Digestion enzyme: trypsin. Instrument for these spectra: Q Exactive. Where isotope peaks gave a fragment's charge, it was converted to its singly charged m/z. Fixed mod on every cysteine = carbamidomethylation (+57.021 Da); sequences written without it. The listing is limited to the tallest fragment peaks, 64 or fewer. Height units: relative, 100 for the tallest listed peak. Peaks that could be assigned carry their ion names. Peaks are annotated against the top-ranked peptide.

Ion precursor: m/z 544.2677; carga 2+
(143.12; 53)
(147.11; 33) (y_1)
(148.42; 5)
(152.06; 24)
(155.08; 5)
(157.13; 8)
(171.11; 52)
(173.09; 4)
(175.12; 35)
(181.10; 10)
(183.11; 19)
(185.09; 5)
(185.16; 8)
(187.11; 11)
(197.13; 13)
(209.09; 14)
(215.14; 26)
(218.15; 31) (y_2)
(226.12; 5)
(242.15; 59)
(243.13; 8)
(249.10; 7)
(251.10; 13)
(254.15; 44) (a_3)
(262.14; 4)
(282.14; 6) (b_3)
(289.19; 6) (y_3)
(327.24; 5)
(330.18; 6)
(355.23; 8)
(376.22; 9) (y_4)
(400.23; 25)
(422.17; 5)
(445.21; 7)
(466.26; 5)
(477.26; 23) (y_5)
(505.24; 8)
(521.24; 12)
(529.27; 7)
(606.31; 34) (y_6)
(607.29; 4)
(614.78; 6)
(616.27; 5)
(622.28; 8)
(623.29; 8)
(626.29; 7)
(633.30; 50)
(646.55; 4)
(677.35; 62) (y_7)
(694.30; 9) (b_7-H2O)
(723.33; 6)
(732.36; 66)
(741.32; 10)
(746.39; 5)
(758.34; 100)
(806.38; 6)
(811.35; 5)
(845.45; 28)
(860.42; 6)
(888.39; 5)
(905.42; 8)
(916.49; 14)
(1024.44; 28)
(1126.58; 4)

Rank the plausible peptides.
[-17.0265]-QGIEAETSAAK - 99%

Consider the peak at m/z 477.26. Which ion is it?
The signal at m/z 477.26 corresponds to y_5, namely the last 5 residues (TSAAK), charge 1+.

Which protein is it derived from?
Pre-mRNA-splicing factor SLU7 (sluh-7, Q21278), residues 435 to 445.

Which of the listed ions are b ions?
b3.